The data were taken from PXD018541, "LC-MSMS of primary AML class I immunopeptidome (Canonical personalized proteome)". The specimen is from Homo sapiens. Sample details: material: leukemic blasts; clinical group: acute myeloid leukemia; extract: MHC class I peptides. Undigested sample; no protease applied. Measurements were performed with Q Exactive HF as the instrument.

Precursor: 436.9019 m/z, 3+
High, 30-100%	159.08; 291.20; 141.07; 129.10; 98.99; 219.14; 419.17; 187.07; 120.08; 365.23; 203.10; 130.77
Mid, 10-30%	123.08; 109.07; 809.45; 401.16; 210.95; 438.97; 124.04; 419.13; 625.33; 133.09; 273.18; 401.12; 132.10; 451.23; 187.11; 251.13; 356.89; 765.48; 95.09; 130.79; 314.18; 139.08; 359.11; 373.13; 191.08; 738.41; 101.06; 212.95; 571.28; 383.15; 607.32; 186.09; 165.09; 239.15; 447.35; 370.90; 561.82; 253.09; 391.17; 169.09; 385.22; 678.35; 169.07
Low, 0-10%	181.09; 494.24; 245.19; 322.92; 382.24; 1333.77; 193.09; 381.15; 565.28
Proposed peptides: {"GEANKAIQDHLL": "99%"}
Monoisotopic mass: 1307.6834 Da
Precursor error: +0.4 ppm
From protein: Nucleoprotein TPR (TPR, P12270)
Location: 318-329
Species: Homo sapiens
Order not shown by the fragments: G1-E2, A3-K5, Q8-D9
Assignments: 132.10 y1 | 159.08 a2 | 187.07 b2 | 245.19 y2 | 382.24 y3 | 561.82 y10++ | 571.28 b6 | 607.32 y5-H2O | 625.33 y5 | 738.41 y6 | 809.45 y7